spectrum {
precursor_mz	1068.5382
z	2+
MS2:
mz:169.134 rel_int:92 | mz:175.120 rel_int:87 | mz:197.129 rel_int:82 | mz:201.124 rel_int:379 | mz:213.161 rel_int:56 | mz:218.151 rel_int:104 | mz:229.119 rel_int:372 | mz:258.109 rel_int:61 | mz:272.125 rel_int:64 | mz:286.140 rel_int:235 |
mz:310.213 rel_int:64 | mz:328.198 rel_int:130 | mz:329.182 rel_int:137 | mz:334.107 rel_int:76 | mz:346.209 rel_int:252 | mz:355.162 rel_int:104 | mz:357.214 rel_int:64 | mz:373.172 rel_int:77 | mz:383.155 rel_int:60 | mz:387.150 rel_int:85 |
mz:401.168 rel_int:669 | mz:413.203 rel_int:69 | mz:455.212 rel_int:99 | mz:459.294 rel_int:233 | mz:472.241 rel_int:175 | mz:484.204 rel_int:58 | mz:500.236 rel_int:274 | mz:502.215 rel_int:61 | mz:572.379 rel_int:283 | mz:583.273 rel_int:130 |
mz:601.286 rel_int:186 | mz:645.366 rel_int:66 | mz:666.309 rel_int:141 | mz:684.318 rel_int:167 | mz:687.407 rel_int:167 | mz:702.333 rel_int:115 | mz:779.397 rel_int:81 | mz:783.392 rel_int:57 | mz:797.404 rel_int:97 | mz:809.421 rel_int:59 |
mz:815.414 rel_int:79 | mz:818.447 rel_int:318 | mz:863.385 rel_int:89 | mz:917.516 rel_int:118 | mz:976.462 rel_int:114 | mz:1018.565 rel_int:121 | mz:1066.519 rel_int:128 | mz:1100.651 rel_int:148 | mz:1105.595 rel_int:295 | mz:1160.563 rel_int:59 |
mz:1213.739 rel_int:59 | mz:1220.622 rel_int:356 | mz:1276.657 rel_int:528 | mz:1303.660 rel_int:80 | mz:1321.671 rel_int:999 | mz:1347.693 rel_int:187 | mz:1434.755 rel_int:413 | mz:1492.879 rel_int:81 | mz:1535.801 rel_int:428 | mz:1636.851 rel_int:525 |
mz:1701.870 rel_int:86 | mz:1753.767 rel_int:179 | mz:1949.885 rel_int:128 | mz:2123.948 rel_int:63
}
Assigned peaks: y2 = 218.15 | y3 = 346.21 | y4 = 459.29 | y5 = 572.38 | y6 = 687.41 | y7 = 818.45 | y8 = 917.52 | y9 = 1018.57 | y10 = 1105.60 | y11 = 1220.62 | y12 = 1321.67 | y13 = 1434.76 | y14 = 1535.80 | y15 = 1636.85 | b2 = 229.12 | b3 = 286.14 | b4 = 401.17 | b5 = 500.24 | b6 = 601.29 | b7 = 702.33 | b8 = 815.41 | y3-H2O = 328.20 | y3-NH3 = 329.18 | y12-H2O = 1303.66 | b4-H2O = 383.16 | b6-H2O = 583.27 | b7-H2O = 684.32 | b8-H2O = 797.40 | a2 = 201.12 | a4 = 373.17 | a5 = 472.24 | internal GDV = 272.13
ID: DLGDVTTLTDSTVMDLIQAK
Estimated probability: 99%
Share of listed intensity explained: 71%; Backbone bonds with an ion: 17 of 19

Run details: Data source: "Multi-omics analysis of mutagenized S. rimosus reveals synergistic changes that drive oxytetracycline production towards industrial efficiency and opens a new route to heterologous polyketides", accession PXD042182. Material from Streptomyces rimosus subsp. rimosus was analysed. Sample conditions: material: cells. Digested with trypsin. Acquisition was done on Q Exactive HF. The software merged each recognised isotope cluster into one peak at charge 1.